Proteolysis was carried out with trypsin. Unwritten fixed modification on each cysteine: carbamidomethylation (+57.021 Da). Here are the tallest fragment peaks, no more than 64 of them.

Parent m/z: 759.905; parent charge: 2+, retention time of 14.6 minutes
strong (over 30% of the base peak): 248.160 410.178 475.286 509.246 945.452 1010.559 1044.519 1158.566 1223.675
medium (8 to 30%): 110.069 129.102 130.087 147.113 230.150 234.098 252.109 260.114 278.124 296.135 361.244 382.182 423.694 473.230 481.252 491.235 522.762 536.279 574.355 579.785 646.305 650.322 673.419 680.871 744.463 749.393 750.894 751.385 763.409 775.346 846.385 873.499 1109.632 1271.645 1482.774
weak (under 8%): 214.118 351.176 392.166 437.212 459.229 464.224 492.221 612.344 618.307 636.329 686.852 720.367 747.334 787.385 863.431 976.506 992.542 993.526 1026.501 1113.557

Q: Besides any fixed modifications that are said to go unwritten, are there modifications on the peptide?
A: The answer is no.

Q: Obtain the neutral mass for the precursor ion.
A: Subtract 1.00728 from the m/z and multiply the result by 2: 1517.795 Da.

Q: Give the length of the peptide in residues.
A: Residue count: 14.

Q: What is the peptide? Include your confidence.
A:
1. GTHNVHEAVVNLTK, probability 0.99

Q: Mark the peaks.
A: 129.102 y1-H2O, 130.087 y1-NH3, 147.113 y1, 214.118 int NV, 230.150 y2-H2O, 248.160 y2, 252.109 int HN, 278.124 b3-H2O, 296.135 b3, 351.176 int HNV, 361.244 y3, 382.182 a4, 392.166 b4-H2O, 410.178 b4, 423.694 b8++, 437.212 int VHEA, 464.224 b9-H2O++, 473.230 b9++, 475.286 y4, 481.252 a5, 491.235 b5-H2O, 492.221 b5-NH3, 509.246 b5, 522.762 b10++, 574.355 y5, 579.785 b11++, 612.344 y11++, 618.307 a6, 636.329 b12++, 646.305 b6, 673.419 y6, 680.871 y12++, 686.852 b13++, 744.463 y7, 750.894 parent-H2O++, 751.385 parent-NH3++, 775.346 b7, 846.385 b8, 873.499 y8, 945.452 b9, 992.542 y9-H2O, 993.526 y9-NH3, 1010.559 y9, 1026.501 b10-H2O, 1044.519 b10, 1109.632 y10, 1158.566 b11, 1223.675 y11, 1271.645 b12

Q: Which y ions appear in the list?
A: y1, y2, y3, y4, y5, y6, y7, y8, y9, y10, y11 and y12.

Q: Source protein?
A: Amine oxidase (SMACR_08598, A0A8S8ZVK4), residues 110 to 123.